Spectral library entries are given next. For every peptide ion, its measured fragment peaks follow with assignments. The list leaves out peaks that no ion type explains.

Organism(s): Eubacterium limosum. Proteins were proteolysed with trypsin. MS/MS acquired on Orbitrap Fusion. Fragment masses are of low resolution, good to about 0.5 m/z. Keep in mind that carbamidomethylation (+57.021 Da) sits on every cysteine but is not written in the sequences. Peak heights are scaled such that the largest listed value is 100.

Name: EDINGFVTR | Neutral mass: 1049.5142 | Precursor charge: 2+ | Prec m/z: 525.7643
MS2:
Mz 245.1 Int 10 b2
Mz 276.1 Int 72 y2
Mz 340.2 Int 10 b3-H2O
Mz 358.2 Int 10 b3
Mz 375.2 Int 100 y3
Mz 376.2 Int 15 y3 M+1
Mz 403.8 Int 10 y7 2+
Mz 454.4 Int 16 b4-H2O
Mz 516.9 Int 98 p-H2O 2+
Mz 579.4 Int 50 y5
Mz 580.5 Int 14 y5 M+1
Mz 658.4 Int 45 b6-H2O
Mz 659.2 Int 18 b6-H2O M+1
Mz 676.5 Int 14 b6
Mz 693.5 Int 42 y6
Mz 694.5 Int 11 y6 M+1
Mz 757.4 Int 35 b7-H2O
Mz 806.6 Int 9 y7
Mz 858.6 Int 9 b8-H2O
END
Confidence: 0.99

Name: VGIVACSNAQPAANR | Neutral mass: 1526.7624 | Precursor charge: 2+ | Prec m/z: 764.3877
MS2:
Mz 360.1 Int 6 y3
Mz 528.3 Int 100 y5
Mz 529.3 Int 14 y5 M+1
Mz 600.4 Int 6 b6
Mz 630.0 Int 5 y12 2+
Mz 656.3 Int 20 y6
Mz 727.6 Int 12 y7
Mz 784.5 Int 6 b8-NH3
Mz 841.5 Int 6 y8
Mz 855.4 Int 8 b9-NH3
Mz 872.4 Int 16 b9
Mz 873.6 Int 6 b9 M+1
Mz 928.5 Int 14 y9
Mz 983.5 Int 15 b10-NH3
Mz 984.6 Int 8 b10-NH3 M+1
Mz 1000.6 Int 52 b10
Mz 1001.6 Int 16 b10 M+1
Mz 1088.6 Int 13 y10
Mz 1089.6 Int 6 y10 M+1
Mz 1159.6 Int 21 y11
Mz 1168.6 Int 6 b12
Mz 1239.8 Int 9 b13
END
Confidence: 0.99

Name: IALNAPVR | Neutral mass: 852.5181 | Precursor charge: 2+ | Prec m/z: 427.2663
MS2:
Mz 157.3 Int 16 a2 or y1-H2O
Mz 185.4 Int 42 b2
Mz 298.4 Int 15 b3
Mz 335.5 Int 44 y6 2+
Mz 371.4 Int 48 y3
Mz 372.4 Int 7 y3 M+1
Mz 395.4 Int 5 b4-NH3
Mz 412.4 Int 12 b4
Mz 442.4 Int 34 y4
Mz 443.4 Int 7 y4 M+1
Mz 466.4 Int 11 b5-NH3
Mz 483.4 Int 11 b5
Mz 556.4 Int 61 y5
Mz 557.4 Int 16 y5 M+1
Mz 669.4 Int 100 y6
Mz 670.4 Int 35 y6 M+1
Mz 740.5 Int 17 y7
Mz 741.5 Int 7 y7 M+1
END
Confidence: 0.99